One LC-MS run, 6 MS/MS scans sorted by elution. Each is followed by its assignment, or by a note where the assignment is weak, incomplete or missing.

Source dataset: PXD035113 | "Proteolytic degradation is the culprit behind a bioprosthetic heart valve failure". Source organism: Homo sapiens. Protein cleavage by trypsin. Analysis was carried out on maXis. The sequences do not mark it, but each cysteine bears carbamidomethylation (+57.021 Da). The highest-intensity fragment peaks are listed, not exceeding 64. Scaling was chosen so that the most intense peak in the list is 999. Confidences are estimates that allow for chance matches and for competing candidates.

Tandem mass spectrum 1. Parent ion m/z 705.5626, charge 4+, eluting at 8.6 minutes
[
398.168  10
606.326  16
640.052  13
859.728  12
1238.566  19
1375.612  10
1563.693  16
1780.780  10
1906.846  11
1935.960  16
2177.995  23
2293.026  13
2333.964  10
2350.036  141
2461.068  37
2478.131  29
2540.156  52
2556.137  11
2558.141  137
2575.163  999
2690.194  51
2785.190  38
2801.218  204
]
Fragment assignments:
y(21): 2350.036
y(22) +Q: 2478.131
y(23) +P: 2575.163
y(24) +D: 2690.194
b(22): 2461.068
y(23)-NH3: 2558.141
Proposed sequence: EDPQEM[+15.9949]PHSPLGSMPEIRDNSPEPN
Probability: 0.10
Alternative assignments: SDGEMMIAPWPTQAGDPSSGKGSSSGGQP (confidence 0.10); EDPQEMPHSPLGSM[+15.9949]PEIRDNSPEPN (confidence 0.10)
Neutral mass: 2818.221 Da

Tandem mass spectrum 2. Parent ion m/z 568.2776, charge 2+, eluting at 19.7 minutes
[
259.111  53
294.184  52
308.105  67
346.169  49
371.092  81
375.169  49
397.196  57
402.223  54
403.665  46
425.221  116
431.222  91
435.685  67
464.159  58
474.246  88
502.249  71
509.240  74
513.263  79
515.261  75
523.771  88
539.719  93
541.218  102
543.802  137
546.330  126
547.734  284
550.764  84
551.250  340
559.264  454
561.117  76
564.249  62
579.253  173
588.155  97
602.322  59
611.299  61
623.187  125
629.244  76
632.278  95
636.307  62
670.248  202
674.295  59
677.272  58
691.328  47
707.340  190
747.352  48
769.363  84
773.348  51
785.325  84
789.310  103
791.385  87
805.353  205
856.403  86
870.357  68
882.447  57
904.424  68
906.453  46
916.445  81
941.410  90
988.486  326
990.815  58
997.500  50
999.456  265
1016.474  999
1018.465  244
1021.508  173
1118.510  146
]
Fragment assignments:
y(5): 636.307
y(6) +A: 707.340
y(9) +E[-18.0106]GI: 988.486
b(2) +FE[-18.0106]: 259.111
b(7): 789.310
p-H2O^2: 559.264
Proposed sequence: FE[-18.0106]GIACEISK
Probability: 0.75
Neutral mass: 1134.541 Da

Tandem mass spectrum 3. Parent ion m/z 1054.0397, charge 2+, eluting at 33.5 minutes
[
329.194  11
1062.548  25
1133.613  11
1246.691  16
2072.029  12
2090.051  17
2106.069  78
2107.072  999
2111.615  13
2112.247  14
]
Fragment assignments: no assignments
Proposed sequence: no reliable match
Neutral mass: 2106.065 Da

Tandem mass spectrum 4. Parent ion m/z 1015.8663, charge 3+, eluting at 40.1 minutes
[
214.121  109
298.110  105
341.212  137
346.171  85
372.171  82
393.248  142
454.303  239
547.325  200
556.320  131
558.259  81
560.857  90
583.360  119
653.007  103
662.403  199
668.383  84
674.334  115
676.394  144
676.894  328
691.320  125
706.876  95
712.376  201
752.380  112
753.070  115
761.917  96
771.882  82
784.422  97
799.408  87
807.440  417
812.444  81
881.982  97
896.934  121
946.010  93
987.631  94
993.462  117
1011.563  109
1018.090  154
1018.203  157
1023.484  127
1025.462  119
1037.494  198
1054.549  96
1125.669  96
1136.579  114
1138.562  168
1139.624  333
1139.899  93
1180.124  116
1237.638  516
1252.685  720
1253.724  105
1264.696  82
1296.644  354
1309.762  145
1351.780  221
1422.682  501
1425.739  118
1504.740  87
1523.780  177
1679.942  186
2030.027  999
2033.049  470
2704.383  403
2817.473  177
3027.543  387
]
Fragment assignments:
y(3) +FVK: 393.248
y(24)^2: 1296.644
b(3) +NII: 341.212
b(4) +L: 454.303
b(6) +EE: 712.376
b(10): 1139.624
b(12) +LV: 1351.780
b(12)^2: 676.394
b(16): 1679.942
y(5)-H2O: 547.325
y(7)-H2O: 807.440
y(9)-H2O: 1037.494
y(10)-H2O: 1136.579
y(14)-H2O: 1504.740
b(7)-NH3: 752.380
Proposed sequence: NIILEEGKEILVGDVGQ[-17.0265]TVDDPYATFVK
Probability: 0.25
Neutral mass: 3044.577 Da

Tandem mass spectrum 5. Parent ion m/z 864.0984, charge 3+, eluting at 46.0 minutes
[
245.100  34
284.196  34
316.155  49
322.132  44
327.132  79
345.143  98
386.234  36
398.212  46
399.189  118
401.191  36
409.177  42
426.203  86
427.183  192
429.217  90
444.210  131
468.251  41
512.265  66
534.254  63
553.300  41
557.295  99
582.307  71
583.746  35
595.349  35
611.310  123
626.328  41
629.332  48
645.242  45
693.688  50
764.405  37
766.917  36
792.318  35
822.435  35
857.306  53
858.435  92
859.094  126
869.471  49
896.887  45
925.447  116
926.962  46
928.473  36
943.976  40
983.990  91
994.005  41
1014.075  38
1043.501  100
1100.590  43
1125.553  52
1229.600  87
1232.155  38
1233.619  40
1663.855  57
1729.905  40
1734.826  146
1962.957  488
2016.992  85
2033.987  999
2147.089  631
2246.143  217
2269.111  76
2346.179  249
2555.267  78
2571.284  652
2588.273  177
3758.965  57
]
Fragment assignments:
y(4): 534.254
y(9): 1043.501
y(10) +W: 1229.600
y(15): 1734.826
y(16)^2 +D: 925.447
y(17) +L: 1962.957
y(18) +A: 2033.987
y(19) +I: 2147.089
y(20) +V: 2246.143
b(3) +QDT: 345.143
b(4) +V: 444.210
b(5) +I: 557.295
y(18)-NH3: 2016.992
b(3)-H2O: 327.132
b(4)-H2O: 426.203
b(4)-NH3: 427.183
b(6)-NH3: 611.310
b(21)-H2O: 2269.111
p-NH3^3: 858.435
int VIA: 284.196
Proposed sequence: QDTVIALDALSAYWIASHTTEER
Probability: 0.90
Mods: none
Matched intensity: 56%
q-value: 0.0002
Neutral mass: 2589.273 Da
Specificity: one end was not made by the enzyme

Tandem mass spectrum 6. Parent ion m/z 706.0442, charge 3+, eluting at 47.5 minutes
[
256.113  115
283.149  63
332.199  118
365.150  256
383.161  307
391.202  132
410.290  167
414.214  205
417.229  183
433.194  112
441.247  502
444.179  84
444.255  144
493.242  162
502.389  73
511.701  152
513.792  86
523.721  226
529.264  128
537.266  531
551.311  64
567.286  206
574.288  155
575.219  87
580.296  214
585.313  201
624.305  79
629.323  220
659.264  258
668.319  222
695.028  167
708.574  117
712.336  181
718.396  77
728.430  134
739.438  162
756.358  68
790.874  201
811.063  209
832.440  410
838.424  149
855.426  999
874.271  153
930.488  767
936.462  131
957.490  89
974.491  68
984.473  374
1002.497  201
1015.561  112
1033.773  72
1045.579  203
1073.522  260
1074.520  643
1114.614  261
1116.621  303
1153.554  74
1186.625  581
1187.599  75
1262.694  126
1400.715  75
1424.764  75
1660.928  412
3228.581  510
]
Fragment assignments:
y(3) +FFK: 441.247
y(9): 1114.614
b(6): 756.358
b(7) +V: 855.426
b(8) +F: 1002.497
b(9) +A: 1073.522
b(9)^2: 537.266
b(10) +L: 1186.625
b(14)^2: 838.424
y(8)-NH3^2: 513.792
b(8)-H2O: 984.473
b(8)-NH3^2: 493.242
a(8): 974.491
int FAL: 332.199
Proposed sequence: [+26.0157]-ELDRDTVFALVNYIFFK
Probability: 0.25
Neutral mass: 2115.111 Da